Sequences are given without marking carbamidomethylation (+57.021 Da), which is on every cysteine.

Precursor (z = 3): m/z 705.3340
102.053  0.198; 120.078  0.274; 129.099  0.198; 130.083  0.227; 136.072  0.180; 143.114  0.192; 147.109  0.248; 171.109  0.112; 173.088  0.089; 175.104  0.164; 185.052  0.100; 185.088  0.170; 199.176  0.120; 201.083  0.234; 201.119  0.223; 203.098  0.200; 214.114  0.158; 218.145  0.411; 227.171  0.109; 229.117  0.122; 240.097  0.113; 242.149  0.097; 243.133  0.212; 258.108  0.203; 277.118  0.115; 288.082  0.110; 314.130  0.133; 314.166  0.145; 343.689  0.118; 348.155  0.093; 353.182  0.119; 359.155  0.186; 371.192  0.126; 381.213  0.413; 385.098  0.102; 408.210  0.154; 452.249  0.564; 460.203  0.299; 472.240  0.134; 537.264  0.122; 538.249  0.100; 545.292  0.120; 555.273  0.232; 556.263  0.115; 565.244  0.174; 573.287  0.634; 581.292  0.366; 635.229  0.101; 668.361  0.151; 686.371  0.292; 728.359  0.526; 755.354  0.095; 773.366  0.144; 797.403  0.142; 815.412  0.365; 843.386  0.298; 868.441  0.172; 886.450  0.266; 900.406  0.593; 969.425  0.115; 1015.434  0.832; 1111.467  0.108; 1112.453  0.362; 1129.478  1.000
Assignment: TTEQLIEAVNN(deam)GDFEAYAK [secure]
Mods: deamidation on N11
Elemental formula: C92H140N22O35
Calculated mass: 2112.9851 Da
Precursor mass error: -2.4 ppm
Backbone bonds with an ion: 13 of 18
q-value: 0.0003
From protein: Calcium/calmodulin-dependent protein kinase type II subunit beta (CAMK2B, Q13554)
Protein positions: 541-559
Protein's organism: Homo sapiens
Residues the ladder does not order: T1-Q4, Y17-K19
Identified fragments:
102.053  0.198 (unknown); 120.078  0.274 (unknown); 129.099  0.198 (unknown); 130.083  0.227 (unknown); 136.072  0.180 (unknown); 143.114  0.192 (unknown); 147.109  0.248 (unknown); 171.109  0.112 (unknown); 173.088  0.089 (unknown); 175.104  0.164 (unknown); 185.052  0.100 (unknown); 185.088  0.170 (unknown); 199.176  0.120 (unknown); 201.083  0.234 (unknown); 201.119  0.223 (unknown); 203.098  0.200 (unknown); 214.114  0.158 (unknown); 218.145  0.411 (unknown); 227.171  0.109 (unknown); 229.117  0.122 (unknown); 240.097  0.113 (int(EQ-H2O)); 242.149  0.097 (int(QL)); 243.133  0.212 (int(IE)); 258.108  0.203 (int(EQ)); 277.118  0.115 (int(FE)); 288.082  0.110 (int(N(deam)GD)); 314.130  0.133 (unknown); 314.166  0.145 (unknown); 343.689  0.118 (unknown); 348.155  0.093 (int(FEA)); 353.182  0.119 (int(EQL-H2O)); 359.155  0.186 (int(TEQ)); 371.192  0.126 (int(EQL)); 381.213  0.413 (y3); 385.098  0.102 (unknown); 408.210  0.154 (unknown); 452.249  0.564 (y4); 460.203  0.299 (b4); 472.240  0.134 (int(TEQL)); 537.264  0.122 (unknown); 538.249  0.100 (unknown); 545.292  0.120 (a5); 555.273  0.232 (b5-H2O); 556.263  0.115 (b5-NH3); 565.244  0.174 (y10²⁺); 573.287  0.634 (b5); 581.292  0.366 (y5); 635.229  0.101 (unknown); 668.361  0.151 (b6-H2O); 686.371  0.292 (b6); 728.359  0.526 (y6); 755.354  0.095 (unknown); 773.366  0.144 (unknown); 797.403  0.142 (b7-H2O); 815.412  0.365 (b7); 843.386  0.298 (y7); 868.441  0.172 (b8-H2O); 886.450  0.266 (b8); 900.406  0.593 (y8); 969.425  0.115 (unknown); 1015.434  0.832 (y9); 1111.467  0.108 (y10-H2O); 1112.453  0.362 (y10-NH3); 1129.478  1.000 (y10)

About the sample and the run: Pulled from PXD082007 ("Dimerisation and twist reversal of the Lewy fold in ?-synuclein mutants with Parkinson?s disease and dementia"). The sample derives from Homo sapiens. Conditions of this sample: material: brain; extract: sarkosyl-insoluble fraction; method: label-free LC-MS/MS, Q Exactive Plus. Protease used: trypsin. The experiment used HCD for fragmentation.